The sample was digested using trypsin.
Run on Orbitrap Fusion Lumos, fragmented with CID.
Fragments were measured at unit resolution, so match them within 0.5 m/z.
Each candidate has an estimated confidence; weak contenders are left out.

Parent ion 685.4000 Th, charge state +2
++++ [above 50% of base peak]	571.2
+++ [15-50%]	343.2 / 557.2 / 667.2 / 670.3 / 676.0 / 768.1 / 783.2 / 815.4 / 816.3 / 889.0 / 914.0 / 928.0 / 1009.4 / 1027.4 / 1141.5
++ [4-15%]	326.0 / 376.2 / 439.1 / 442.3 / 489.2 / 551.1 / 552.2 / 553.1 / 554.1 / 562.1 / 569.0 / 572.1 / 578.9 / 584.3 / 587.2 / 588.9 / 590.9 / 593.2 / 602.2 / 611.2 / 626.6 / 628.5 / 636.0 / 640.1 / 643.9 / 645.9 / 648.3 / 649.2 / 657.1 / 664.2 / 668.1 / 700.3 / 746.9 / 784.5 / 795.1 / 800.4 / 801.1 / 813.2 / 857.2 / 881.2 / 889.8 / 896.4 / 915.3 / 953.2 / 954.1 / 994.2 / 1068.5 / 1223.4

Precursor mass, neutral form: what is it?
Take the m/z, subtract 1.00728, multiply what remains by 2, and you get 1368.785 Da.

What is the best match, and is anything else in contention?
STIDGLILDVPVK
Estimated confidence: firm, 99%
Not ruled out: none found

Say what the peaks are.
326.0 -> y3-NH3; 343.2 -> y3; 442.3 -> y4; 557.2 -> y5; 569.0 -> b6-H2O; 587.2 -> b6; 670.3 -> y6; 700.3 -> b7; 783.2 -> y7; 813.2 -> b8; 896.4 -> y8; 1009.4 -> b10-H2O; 1027.4 -> b10; 1068.5 -> y10; 1223.4 -> b12

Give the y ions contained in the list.
y3, y4, y5, y6, y7, y8 and y10.